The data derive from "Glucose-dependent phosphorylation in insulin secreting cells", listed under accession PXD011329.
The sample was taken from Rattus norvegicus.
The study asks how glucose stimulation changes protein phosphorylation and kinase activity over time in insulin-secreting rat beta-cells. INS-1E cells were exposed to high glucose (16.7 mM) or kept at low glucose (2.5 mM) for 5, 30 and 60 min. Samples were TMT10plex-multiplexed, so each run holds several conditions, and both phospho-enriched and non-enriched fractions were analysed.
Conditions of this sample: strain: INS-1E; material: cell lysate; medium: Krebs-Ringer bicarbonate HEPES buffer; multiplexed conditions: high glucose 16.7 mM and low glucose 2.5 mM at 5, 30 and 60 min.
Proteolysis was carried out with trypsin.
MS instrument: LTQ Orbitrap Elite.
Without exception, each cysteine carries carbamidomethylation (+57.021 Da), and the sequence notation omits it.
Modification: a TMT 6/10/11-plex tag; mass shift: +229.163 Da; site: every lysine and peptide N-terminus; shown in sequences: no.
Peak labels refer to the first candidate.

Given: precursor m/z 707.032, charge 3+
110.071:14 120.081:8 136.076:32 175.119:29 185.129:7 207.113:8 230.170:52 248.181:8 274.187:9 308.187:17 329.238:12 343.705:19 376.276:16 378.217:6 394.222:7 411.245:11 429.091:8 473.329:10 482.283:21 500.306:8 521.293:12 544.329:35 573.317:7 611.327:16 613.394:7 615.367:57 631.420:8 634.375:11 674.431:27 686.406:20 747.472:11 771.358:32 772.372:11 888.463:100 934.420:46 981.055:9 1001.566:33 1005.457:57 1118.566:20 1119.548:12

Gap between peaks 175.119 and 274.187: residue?
The gap equals 99.068 and corresponds to valine (V), which has a residue mass of 99.068.

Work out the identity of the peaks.
175.119 → y1
274.187 → y2
411.245 → y3
482.283 → y4
611.327 → y5
771.358 → y6
934.420 → y7
1005.457 → y8
329.238 → b1
544.329 → b3
615.367 → b4
686.406 → b5
888.463 → b7
394.222 → y3-NH3
185.129 → internal LA
110.071 → imm. H
136.076 → imm. Y
230.170 → cleaved tag

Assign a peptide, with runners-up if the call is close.
VSQAASDLLAYCEAHVR, 99%